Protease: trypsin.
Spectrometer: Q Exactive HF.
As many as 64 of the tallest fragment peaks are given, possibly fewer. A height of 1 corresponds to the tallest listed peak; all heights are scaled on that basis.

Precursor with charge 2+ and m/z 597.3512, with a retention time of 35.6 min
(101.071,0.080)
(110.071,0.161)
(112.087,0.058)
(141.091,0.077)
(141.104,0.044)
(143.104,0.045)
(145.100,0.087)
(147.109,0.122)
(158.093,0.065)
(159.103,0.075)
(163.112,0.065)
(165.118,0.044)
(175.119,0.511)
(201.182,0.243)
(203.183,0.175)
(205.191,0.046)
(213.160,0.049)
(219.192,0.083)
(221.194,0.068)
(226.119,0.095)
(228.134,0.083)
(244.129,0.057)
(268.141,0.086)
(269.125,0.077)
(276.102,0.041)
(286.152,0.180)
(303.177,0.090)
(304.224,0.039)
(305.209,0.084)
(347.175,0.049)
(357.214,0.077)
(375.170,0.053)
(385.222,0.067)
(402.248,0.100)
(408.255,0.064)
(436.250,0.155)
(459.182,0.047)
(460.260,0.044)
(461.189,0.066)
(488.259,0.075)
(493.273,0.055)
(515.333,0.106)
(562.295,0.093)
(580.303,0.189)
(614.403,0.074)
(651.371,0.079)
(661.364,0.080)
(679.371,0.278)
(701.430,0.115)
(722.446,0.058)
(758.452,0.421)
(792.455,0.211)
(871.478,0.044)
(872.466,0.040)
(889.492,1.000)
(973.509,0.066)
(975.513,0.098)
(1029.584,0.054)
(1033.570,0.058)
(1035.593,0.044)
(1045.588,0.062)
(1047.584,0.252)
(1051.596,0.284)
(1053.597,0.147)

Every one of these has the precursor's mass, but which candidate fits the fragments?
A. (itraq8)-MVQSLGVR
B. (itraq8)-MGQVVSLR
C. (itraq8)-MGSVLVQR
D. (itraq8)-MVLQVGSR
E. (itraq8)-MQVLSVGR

The answer is C, (itraq8)-MGSVLVQR.

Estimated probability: 99%
Peaks accounted for: 101.071 immonium Q, 112.087 immonium R-NH3, 158.093 y1-NH3+, 175.119 y1+, 226.119 int GSV-H2O, 244.129 int GSV, 286.152 y2-NH3+, 303.177 y2+, 357.214 int GSVL, 385.222 y3-NH3+, 402.248 y3+, 408.255 a1+, 436.250 b1+, 493.273 b2+, 515.333 y4+, 562.295 b3-H2O+, 580.303 b3+, 614.403 y5+, 661.364 b4-H2O+, 679.371 b4+, 701.430 y6+, 758.452 y7+, 792.455 b5+